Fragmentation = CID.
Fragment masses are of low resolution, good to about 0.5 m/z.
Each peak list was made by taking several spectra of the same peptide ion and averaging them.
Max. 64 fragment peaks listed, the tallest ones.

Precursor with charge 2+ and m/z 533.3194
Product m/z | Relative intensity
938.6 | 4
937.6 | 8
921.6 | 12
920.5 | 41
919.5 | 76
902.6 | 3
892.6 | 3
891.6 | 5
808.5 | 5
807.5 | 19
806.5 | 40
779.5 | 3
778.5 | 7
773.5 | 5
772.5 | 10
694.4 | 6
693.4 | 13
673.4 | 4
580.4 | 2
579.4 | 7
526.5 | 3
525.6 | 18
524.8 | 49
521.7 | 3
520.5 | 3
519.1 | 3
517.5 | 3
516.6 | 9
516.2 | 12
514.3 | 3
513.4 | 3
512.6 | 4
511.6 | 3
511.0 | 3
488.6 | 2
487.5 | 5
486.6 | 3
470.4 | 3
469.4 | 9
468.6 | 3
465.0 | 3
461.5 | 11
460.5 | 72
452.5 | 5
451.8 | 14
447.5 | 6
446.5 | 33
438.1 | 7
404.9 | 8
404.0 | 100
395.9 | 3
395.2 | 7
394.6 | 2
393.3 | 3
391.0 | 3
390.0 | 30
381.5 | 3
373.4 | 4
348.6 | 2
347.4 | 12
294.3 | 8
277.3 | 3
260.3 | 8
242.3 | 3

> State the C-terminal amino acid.
Lysine (K).

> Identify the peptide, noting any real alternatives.
HRVWNLLK
Certainty: confident, 99%

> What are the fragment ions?
ion	m/z
y2+	260.3
y3+	373.4
y5+	673.4
y6+	772.5
b2+	294.3
b3+	393.3
b4+	579.4
b5+	693.4
b5++	347.4
b6+	806.5
b6++	404.0
b7+	919.5
b7++	460.5
y2-H2O+	242.3
y4-H2O+	469.4
b2-NH3+	277.3
b7-NH3+	902.6
a6+	778.5
a7+	891.6
precursor-H2O++	524.8
b4+ iso1	580.4
b5+ iso1	694.4
y6+ iso1	773.5
b6+ iso1	807.5
b7+ iso1	920.5

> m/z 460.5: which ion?
The signal at m/z 460.5 is annotated b7++: the first 7 residues (HRVWNLL), charge 2+.

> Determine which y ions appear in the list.
y2, y3, y5 and y6.

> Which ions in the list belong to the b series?
b2, b3, b4, b5, b6 and b7.